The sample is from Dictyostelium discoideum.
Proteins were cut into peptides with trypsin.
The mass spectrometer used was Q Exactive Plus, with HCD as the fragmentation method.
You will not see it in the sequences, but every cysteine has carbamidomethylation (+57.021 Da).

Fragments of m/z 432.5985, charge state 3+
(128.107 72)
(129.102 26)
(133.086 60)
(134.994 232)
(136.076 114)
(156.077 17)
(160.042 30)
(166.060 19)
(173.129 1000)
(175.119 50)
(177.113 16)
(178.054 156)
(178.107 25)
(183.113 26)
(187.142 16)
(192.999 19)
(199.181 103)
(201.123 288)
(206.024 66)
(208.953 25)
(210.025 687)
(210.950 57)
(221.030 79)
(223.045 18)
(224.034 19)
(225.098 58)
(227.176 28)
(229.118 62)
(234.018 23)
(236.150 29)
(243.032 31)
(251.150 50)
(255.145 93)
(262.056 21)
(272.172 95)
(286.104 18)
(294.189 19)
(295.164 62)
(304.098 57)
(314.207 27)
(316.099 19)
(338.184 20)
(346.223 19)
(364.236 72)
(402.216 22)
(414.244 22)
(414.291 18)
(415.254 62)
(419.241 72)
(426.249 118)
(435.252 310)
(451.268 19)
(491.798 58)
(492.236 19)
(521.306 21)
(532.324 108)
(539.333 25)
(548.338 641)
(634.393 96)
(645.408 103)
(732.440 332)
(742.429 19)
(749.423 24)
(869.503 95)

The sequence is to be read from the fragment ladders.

Neutral precursor mass: 1294.774 Da, from m/z 432.5985 at charge 3+.

Take water plus a proton (19.018) as the start and read the y series from the C-terminus:
y1 175.119: +156.101 = R
y2 272.172: +97.053 = P
y3 419.241: +147.069 = F
y4 532.324: +113.083 = L/I
y5 645.408: +113.084 = L/I
y6 732.440: +87.032 = S
y7 869.503: +137.063 = H
Step from the final y ion to the whole peptide (MH+): 426.28 = a gap, left open

Reading the b ions from the N-terminus, with a proton (1.007) as the start:
b2 201.123: +200.116 = a gap (could be L/I + S, or T + V, in either order)
b3 314.207: +113.084 = L/I

From b 314.207, y 869.503 and the neutral mass: 113.08 = L/I

Putting the steps together: <gap 200.116>LLHSLLFPR. This is not a full sequence. I and L are not distinguished.

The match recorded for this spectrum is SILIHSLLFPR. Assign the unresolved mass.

SI accounts for the 200.116 gap (calc. 200.116).
Its calculated mass is 1294.776 Da, and the precursor gives 1294.774.

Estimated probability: 0.99
Interpreted peaks:
mz,ion
175.119,y1
272.172,y2
419.241,y3
532.324,y4
645.408,y5
732.440,y6
869.503,y7
435.252,y7^2+
491.798,y8^2+
548.338,y9^2+
201.123,b2
314.207,b3
255.145,y2-NH3
402.216,y3-NH3
426.249,y7-H2O^2+
539.333,y9-H2O^2+
183.113,b2-H2O
173.129,a2
199.181,IL-CO internal
225.098,HS internal
227.176,IL internal
251.150,IH internal
338.184,IHS internal
364.236,LIH internal
451.268,LIHS internal